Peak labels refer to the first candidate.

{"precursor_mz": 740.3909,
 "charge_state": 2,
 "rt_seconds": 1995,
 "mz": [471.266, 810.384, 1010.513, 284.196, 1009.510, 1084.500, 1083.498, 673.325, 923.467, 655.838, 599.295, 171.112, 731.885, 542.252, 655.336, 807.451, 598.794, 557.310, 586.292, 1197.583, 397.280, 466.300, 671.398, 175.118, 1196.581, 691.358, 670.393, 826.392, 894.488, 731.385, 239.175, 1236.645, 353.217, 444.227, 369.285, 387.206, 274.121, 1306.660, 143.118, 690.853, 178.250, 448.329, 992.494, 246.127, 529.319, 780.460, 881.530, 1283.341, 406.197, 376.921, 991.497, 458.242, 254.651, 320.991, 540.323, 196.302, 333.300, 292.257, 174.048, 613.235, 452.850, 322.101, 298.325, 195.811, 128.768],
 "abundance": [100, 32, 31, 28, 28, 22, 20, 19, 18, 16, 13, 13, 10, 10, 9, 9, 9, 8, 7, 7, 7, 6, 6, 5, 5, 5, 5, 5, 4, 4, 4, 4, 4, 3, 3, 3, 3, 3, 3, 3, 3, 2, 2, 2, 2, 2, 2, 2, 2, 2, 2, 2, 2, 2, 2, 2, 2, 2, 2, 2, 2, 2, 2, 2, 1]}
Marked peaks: y1 at 175.118, y4 at 471.266, y5 at 586.292, y6 at 673.325, y7 at 810.384, y8 at 923.467, y9 at 1083.498, y9 2+ at 542.252, y10 at 1196.581, y10 2+ at 598.794, y11 2+ at 655.336, y12 2+ at 690.853, b2 at 171.112, b3 at 284.196, b4 at 397.280, b5 at 557.310, b6 at 670.393, b7 at 807.451, b8 at 894.488, b9 at 1009.510, b9-H2O at 991.497, a2 at 143.118, a4 at 369.285, a5 at 529.319, precursor-H2O 2+ at 731.385, internal LC(cam)-CO at 246.127, internal LC(cam) at 274.121, internal LLC(cam) at 387.206, internal ALLC(cam) at 458.242, y12 2+ 13C at 691.358, b9-H2O 13C at 992.494, b9 13C at 1010.513, y9 13C at 1084.500, y10 13C at 1197.583
Candidates, best first:
1) VALLC(cam)LHSDPQAR (99%)
Modifications: carbamidomethylation on C5
Error: +0.6 ppm
Intensity explained: 79%
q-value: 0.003
Observed mass: 1478.767 Da

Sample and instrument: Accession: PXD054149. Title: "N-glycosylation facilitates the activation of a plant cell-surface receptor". The sample analysed here came from Arabidopsis thaliana. Sample details: material: seedlings, MIK2-HA gel band; genotype: 35S::MIK2-HA overexpression; time: 2 weeks; medium: 1/2 MS plates; extract: anti-HA immunoprecipitation, in-gel trypsin digest. The proteins had been digested by trypsin. Instrument and fragmentation method: Orbitrap Fusion Lumos, HCD.